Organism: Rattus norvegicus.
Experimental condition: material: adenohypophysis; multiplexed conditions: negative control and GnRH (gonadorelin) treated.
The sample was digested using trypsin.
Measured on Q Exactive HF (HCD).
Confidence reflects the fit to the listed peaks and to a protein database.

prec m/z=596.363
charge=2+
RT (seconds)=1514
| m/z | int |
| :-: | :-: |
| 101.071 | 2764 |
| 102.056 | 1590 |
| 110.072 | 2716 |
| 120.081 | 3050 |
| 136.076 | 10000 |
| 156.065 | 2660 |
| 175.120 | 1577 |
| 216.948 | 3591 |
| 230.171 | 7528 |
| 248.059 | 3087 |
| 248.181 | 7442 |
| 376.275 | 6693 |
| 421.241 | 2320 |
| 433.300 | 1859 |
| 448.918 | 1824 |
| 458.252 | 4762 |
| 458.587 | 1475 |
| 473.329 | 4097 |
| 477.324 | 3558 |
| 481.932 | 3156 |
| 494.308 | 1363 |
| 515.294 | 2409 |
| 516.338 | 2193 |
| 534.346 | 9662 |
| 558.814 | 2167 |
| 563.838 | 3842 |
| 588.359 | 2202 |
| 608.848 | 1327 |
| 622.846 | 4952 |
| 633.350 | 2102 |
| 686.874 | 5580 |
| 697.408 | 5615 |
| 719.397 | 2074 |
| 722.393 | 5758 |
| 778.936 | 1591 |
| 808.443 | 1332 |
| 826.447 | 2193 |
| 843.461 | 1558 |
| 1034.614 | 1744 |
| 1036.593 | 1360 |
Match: [+229.1629]-STAVMPK[+229.1629], highly likely, 90%
Mods: a TMT 6/10/11-plex tag on the N-terminus and a TMT 6/10/11-plex tag on K7
Chemical formula: C47[13C]8H96N10[15N]2O14S
Share of listed intensity explained: 17%
Bonds covered: 3 of 6
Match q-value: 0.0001
Measured neutral mass: 1190.711 Da
Peak assignments: 230.171 tag ion; 376.275 y1; 473.329 y2; 588.359 b4; 719.397 b5